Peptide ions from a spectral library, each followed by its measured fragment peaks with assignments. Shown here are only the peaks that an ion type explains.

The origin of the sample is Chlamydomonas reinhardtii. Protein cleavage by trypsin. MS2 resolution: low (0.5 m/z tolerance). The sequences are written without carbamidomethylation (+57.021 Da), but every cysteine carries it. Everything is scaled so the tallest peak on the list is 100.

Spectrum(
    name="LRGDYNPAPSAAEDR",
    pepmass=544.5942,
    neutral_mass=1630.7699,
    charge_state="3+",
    Mz=np.array([373.3, 408.9, 444.2, 490.3, 561.4, 648.4, 653.1, 719.4, 720.4, 745.4, 746.4, 887.5, 888.4]),
    RelativeIntensity=np.array([55, 43, 100, 5, 2, 2, 24, 10, 3, 94, 32, 21, 12]),
    annotation=["y7++", "y8++ or b7++", "b8++", "y4", "y5", "y6", "y12++", "b6", "b6 isotope", "y7", "y7 isotope", "b8", "b8 isotope"]
)
Conf.: secure